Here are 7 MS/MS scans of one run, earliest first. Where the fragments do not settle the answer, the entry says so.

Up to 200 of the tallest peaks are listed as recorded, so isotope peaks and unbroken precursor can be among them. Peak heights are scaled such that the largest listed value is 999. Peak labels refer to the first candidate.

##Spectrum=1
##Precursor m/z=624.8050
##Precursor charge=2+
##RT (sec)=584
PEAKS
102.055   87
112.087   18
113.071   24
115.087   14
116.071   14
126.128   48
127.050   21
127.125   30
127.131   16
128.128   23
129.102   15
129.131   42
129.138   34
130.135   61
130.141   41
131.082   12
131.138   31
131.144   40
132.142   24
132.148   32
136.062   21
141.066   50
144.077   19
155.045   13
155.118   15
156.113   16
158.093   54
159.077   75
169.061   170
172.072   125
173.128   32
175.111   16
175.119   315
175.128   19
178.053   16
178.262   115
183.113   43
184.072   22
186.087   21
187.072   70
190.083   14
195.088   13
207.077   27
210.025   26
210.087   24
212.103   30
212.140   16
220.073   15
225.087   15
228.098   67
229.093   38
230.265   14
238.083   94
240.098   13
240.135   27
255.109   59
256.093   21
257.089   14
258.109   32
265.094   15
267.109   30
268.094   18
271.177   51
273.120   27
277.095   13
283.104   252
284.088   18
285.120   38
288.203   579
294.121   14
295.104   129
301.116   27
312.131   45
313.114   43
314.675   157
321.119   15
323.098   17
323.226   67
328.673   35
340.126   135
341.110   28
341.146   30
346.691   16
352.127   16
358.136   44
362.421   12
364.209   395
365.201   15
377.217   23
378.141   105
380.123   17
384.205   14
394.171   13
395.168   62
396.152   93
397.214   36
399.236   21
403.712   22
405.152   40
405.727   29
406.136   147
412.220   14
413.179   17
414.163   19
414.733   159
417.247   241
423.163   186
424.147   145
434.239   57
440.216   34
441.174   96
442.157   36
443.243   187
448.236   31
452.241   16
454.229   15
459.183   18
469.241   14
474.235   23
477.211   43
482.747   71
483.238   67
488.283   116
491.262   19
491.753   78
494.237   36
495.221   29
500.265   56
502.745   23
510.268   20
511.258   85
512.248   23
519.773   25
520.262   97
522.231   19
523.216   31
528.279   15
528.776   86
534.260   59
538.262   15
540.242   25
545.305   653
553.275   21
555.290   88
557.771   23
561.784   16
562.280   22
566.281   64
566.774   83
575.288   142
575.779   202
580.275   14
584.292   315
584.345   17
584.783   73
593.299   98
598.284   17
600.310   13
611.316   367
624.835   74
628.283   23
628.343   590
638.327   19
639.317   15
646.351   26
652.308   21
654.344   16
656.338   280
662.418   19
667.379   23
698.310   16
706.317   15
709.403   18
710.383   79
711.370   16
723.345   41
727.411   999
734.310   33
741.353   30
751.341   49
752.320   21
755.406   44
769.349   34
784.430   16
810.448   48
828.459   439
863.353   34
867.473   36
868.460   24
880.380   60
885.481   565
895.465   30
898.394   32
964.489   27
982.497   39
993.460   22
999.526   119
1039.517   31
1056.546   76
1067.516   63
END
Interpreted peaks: no ion series assigned
Proposed peptide: unidentified

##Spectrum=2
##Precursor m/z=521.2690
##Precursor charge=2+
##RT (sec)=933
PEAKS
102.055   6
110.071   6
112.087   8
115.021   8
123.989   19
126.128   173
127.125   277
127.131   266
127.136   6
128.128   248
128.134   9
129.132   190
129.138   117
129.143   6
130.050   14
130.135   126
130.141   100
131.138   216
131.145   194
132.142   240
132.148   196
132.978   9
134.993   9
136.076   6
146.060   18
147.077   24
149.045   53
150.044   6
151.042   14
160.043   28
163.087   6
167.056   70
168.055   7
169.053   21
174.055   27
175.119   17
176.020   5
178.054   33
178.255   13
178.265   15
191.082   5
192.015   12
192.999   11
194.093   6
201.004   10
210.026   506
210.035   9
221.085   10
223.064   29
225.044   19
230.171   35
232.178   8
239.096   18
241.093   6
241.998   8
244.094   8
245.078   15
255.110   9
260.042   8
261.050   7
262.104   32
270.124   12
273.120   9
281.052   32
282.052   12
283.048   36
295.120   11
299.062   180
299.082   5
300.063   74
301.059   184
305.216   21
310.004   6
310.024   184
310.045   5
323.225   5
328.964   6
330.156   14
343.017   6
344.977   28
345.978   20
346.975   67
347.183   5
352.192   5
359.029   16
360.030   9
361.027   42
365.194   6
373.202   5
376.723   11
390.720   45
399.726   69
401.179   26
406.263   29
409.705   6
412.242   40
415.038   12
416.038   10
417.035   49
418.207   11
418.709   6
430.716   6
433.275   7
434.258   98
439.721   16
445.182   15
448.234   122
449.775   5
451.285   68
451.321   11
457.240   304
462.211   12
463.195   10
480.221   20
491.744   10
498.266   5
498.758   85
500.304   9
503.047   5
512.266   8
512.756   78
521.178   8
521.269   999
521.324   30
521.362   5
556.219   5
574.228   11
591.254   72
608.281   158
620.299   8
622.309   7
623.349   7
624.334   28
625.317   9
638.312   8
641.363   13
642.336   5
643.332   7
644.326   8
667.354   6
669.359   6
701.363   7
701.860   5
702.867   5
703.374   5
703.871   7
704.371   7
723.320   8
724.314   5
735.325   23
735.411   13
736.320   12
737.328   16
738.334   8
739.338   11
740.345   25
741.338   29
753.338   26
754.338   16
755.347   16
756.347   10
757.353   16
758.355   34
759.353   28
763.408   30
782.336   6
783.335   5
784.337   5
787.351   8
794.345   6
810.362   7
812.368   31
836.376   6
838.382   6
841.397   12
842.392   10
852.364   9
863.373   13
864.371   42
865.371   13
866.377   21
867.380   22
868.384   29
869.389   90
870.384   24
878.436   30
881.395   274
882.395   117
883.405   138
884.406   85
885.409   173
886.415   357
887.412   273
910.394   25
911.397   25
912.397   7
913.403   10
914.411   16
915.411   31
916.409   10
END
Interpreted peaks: no ion series assigned
Proposed peptide: unknown

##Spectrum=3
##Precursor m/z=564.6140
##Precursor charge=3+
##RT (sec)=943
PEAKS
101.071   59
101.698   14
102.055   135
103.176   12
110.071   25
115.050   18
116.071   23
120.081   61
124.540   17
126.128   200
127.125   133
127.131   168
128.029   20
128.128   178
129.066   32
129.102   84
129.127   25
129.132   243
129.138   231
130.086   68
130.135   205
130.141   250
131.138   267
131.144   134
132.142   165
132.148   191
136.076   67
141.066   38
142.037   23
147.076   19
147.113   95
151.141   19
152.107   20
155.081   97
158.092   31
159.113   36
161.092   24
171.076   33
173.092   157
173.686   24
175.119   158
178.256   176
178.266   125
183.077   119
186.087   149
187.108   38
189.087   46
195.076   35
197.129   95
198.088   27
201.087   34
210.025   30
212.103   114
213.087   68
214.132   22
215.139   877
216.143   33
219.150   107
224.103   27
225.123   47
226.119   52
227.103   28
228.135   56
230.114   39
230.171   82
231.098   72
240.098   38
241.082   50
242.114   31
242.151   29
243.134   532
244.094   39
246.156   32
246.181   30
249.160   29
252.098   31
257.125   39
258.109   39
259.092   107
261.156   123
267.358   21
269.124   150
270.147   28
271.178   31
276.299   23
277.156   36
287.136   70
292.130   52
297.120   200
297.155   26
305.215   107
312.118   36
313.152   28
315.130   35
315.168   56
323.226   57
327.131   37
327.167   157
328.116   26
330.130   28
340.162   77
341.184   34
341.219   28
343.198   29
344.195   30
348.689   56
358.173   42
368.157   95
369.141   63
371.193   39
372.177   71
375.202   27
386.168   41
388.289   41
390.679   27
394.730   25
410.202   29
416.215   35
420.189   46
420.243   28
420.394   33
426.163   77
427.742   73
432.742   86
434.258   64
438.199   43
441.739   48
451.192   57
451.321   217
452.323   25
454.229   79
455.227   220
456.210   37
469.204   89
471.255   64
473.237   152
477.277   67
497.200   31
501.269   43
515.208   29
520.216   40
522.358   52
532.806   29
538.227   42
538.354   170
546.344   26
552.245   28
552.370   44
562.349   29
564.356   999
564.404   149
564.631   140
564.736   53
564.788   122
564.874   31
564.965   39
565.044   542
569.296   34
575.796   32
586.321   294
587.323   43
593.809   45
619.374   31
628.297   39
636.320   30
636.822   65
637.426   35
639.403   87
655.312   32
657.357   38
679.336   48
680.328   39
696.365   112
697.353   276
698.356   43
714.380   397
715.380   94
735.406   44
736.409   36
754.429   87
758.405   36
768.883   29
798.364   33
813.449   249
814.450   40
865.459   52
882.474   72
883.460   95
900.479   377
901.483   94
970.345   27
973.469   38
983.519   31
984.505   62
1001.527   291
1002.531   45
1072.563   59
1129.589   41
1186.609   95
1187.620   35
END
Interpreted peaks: no ion series assigned
Proposed peptide: unidentified

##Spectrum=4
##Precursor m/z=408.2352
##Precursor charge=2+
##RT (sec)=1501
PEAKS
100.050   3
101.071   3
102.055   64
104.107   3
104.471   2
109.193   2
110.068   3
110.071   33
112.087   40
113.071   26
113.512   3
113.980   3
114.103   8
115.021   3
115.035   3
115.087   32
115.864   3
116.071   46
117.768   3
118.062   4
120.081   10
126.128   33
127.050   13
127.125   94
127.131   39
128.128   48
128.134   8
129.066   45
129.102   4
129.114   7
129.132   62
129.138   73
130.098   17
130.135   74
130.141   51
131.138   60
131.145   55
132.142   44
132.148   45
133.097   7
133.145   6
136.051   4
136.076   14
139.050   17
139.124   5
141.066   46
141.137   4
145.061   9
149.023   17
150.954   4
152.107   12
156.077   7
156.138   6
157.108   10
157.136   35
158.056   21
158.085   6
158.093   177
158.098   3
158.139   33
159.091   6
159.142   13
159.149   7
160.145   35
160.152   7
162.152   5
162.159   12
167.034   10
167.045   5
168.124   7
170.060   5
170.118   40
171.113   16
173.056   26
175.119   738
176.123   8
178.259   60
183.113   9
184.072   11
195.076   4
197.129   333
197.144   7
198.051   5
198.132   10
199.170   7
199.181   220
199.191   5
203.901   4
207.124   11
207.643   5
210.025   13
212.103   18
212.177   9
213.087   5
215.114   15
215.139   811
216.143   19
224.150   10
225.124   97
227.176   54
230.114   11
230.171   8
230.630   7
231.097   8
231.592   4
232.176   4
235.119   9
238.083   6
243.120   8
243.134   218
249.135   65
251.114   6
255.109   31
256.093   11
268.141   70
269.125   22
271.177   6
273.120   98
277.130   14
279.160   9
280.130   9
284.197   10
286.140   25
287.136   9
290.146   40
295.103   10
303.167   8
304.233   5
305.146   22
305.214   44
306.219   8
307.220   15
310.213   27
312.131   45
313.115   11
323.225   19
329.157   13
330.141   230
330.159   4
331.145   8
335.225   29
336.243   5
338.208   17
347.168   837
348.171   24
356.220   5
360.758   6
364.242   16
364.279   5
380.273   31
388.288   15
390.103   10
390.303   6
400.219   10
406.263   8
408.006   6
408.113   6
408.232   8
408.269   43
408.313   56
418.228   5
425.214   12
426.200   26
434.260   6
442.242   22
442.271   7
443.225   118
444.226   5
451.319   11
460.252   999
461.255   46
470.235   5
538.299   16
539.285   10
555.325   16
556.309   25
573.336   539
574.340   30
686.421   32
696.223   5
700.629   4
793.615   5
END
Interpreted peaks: y(1) 175.119 | y(4) 460.252 | y(4)^2+ 230.630 | y(5) 573.336 | y(6) 686.421 | b(2) 243.134 | b(3) 356.220 | y(1)-H2O 157.108 | y(1)-NH3 158.093 | y(4)-H2O 442.242 | y(4)-NH3 443.225 | y(5)-H2O 555.325 | y(5)-NH3 556.309 | b(2)-H2O 225.124 | b(3)-H2O 338.208 | a(1) 102.055 | a(2) 215.139 | prec^2+ 408.232 | internal IL-CO 199.181 | internal IL 227.176 | internal TSP 286.140 | immonium R-NH3 112.087 | immonium R 129.114 | reporter ion 126.128 | reporter ion 127.125 | reporter ion 127.131 | reporter ion 128.128 | reporter ion 128.134 | reporter ion 129.132 | reporter ion 129.138 | reporter ion 130.135 | reporter ion 130.141 | reporter ion 131.138 | reporter ion 131.145 | reporter ion 132.142 | reporter ion 132.148 | reporter ion 133.145 | y(1) M+1 176.123 | a(2) M+1 216.143 | y(4)-NH3 M+1 444.226 | y(4) M+1 461.255 | y(5) M+1 574.340
Proposed peptide: (+42.01)-SILTSPR (0.60)

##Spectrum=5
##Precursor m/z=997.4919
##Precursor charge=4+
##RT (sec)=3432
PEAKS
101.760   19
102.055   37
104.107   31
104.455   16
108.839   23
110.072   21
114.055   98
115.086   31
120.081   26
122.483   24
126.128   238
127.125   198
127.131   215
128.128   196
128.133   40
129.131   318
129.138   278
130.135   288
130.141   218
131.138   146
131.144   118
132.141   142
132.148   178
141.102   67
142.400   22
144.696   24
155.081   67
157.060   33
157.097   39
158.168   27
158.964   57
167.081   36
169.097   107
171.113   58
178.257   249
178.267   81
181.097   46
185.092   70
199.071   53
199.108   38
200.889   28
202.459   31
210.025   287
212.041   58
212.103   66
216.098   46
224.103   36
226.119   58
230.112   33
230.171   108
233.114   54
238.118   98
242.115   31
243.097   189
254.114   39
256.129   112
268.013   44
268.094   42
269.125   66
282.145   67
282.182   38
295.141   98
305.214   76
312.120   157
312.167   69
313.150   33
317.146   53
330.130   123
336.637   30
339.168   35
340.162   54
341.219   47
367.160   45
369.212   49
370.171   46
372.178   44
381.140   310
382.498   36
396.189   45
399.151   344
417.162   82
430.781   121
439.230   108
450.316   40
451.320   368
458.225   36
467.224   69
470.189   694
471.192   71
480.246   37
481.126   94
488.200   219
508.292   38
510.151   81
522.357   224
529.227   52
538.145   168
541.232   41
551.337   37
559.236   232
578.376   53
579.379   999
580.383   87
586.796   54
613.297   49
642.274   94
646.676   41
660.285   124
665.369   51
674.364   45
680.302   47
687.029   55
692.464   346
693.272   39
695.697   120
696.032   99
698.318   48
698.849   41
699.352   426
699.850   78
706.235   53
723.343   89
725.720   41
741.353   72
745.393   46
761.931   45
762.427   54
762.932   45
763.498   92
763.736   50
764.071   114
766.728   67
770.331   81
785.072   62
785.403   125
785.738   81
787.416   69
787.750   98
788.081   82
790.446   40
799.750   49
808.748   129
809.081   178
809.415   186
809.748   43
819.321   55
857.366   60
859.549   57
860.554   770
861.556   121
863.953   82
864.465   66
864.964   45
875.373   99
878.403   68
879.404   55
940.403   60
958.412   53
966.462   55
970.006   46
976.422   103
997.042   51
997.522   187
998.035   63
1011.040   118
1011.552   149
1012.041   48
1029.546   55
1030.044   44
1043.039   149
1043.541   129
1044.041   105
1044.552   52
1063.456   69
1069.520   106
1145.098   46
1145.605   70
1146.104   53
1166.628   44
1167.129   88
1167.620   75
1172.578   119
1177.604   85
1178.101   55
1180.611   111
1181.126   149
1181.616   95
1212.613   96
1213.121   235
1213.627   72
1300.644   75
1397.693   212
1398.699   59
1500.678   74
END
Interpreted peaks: no ion series assigned
Proposed peptide: none found

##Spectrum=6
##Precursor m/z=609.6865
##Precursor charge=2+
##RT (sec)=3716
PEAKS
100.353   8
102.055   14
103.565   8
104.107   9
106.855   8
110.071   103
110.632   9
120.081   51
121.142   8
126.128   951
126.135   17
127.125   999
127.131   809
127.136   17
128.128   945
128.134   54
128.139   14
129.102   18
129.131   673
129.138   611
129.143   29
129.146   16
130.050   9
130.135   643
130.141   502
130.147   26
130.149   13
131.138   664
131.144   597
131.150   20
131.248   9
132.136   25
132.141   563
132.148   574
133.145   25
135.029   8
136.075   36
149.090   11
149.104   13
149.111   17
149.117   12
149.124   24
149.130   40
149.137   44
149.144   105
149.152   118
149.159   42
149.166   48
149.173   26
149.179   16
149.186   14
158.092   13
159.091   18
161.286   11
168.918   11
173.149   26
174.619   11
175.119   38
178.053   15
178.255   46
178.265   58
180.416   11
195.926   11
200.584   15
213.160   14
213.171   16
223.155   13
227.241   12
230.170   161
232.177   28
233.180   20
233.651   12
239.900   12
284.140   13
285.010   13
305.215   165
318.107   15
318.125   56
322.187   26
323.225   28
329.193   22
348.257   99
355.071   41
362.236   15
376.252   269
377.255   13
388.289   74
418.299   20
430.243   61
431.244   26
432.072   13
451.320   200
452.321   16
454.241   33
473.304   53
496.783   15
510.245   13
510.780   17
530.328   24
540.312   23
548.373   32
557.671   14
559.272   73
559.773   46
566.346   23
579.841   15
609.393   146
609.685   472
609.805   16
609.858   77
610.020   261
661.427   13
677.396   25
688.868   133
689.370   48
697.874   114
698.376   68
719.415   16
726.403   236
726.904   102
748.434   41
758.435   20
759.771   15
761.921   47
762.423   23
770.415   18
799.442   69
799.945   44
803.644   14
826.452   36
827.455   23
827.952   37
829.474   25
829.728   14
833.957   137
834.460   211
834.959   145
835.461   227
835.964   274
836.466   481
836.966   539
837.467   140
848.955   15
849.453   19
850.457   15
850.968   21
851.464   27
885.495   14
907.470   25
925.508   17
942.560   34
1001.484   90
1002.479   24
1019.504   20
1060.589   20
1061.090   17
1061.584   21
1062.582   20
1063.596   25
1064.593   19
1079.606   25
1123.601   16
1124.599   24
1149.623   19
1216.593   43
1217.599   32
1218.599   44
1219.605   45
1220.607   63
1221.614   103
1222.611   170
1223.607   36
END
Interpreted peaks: no ion series assigned
Proposed peptide: no reliable match

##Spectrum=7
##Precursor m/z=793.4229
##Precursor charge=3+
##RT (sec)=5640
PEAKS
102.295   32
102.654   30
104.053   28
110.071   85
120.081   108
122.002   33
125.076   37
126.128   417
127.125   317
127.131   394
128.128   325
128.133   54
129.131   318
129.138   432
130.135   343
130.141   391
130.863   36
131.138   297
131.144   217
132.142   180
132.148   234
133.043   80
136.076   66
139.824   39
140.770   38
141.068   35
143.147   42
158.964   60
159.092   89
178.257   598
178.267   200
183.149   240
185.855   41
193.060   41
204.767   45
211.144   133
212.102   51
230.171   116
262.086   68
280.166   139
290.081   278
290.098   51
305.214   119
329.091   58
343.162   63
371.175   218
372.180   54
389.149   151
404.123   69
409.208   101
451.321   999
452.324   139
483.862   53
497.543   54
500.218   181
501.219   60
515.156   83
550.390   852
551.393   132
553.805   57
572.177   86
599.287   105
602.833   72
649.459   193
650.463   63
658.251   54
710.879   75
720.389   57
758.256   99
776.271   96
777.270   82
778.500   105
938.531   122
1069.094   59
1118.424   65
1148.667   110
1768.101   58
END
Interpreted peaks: no ion series assigned
Proposed peptide: no peptide assigned

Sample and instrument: Source organism: Mus musculus. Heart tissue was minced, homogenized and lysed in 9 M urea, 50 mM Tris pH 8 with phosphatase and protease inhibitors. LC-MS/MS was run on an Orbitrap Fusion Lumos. Conditions of this sample: material: heart. The proteins had been digested by trypsin. Mass spectrometer: Orbitrap Fusion Lumos. Fragmentation method: HCD.